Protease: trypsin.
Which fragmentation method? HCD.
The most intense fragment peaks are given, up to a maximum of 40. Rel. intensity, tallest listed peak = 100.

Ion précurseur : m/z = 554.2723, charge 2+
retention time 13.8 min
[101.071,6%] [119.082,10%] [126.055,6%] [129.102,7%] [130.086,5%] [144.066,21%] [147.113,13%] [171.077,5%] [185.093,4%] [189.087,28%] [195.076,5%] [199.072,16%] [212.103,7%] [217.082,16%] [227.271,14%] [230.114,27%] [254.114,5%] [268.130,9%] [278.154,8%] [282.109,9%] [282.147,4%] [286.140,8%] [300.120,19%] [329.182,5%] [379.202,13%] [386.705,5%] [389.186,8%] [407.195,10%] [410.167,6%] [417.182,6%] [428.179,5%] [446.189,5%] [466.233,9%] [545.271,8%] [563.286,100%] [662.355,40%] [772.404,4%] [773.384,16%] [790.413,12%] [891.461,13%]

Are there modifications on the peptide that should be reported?
Nope.

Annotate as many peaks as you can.
147.113 y1
278.154 y2
379.202 y3
466.233 y4
563.286 y5
282.147 y5^2+
662.355 y6
790.413 y7
891.461 y8
217.082 b2
446.189 b4
129.102 y1-H2O
130.086 y1-NH3
772.404 y7-H2O
773.384 y7-NH3
386.705 y7-H2O^2+
199.072 b2-H2O
300.120 b3-H2O
428.179 b4-H2O
189.087 a2
545.271 parent-H2O^2+
185.093 internal PS
212.103 internal TQ-H2O
230.114 internal TQ
268.130 internal PST-H2O
286.140 internal PST
329.182 internal TQV
417.182 internal PSTM
101.071 imm Q

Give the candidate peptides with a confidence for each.
DTTQVPSTMK
How sure: firm
Not ruled out: none found